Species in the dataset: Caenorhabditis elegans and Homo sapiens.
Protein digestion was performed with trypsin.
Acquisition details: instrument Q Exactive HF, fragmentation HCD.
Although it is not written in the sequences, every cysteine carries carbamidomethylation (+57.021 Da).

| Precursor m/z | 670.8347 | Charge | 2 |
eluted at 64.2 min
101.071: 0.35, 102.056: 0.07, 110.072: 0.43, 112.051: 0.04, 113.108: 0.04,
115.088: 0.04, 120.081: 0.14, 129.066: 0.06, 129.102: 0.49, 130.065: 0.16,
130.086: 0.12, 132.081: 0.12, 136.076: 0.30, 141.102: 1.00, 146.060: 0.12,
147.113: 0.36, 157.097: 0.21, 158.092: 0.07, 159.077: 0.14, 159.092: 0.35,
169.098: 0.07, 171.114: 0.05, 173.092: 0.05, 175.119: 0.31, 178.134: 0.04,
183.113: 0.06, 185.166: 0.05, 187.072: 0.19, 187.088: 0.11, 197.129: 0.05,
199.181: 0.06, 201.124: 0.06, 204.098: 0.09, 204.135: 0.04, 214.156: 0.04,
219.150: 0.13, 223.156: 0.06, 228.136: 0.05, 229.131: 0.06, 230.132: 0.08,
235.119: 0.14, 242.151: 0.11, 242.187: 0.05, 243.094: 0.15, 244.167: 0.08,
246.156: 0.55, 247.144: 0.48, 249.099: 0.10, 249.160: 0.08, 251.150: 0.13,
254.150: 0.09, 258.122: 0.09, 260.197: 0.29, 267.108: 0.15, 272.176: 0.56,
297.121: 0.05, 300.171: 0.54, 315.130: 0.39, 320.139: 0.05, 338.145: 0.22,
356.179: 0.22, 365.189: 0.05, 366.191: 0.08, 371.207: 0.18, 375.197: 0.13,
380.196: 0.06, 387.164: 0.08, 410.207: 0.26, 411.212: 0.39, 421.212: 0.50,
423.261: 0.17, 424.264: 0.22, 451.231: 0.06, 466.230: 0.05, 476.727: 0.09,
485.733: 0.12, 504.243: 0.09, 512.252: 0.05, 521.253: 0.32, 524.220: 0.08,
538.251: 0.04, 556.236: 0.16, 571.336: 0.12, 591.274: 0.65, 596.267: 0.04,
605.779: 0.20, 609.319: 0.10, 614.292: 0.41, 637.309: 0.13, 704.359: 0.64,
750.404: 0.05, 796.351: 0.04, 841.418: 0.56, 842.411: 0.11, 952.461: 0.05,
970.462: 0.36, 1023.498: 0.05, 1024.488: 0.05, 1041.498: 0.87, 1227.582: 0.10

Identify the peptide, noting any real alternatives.
IWAEHLSEEAR (confident)

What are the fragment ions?
y1 = 175.119 | y2 = 246.156 | y3 = 375.197 | y4 = 504.243 | y5 = 591.274 | y6 = 704.359 | y7 = 841.418 | y7 2+ = 421.212 | y8 = 970.462 | y8 2+ = 485.733 | y9 = 1041.498 | y9 2+ = 521.253 | y10 = 1227.582 | y10 2+ = 614.292 | b2 = 300.171 | b3 = 371.207 | b5 = 637.309 | y1-NH3 = 158.092 | y2-NH3 = 229.131 | y8-H2O 2+ = 476.727 | y9-H2O 2+ = 512.252 | y10-NH3 2+ = 605.779 | b7-H2O 2+ = 410.207 | a2 = 272.176 | a5 = 609.319 | LS-H2O internal = 183.113 | LS internal = 201.124 | HL-CO internal = 223.156 | EH-H2O internal = 249.099 | HL internal = 251.150 | WA internal = 258.122 | EH internal = 267.108 | AEH internal = 338.145 | EHL internal = 380.196 | WAE internal = 387.164 | AEHL internal = 451.231 | imm. E = 102.056 | imm. H = 110.072 | imm. W = 159.092

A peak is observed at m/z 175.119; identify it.
For m/z 175.119, the assignment is y1: the last residue (R), charge 1+.

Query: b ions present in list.
b2, b3 and b5.

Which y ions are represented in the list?
y1, y2, y3, y4, y5, y6, y7, y8, y9 and y10.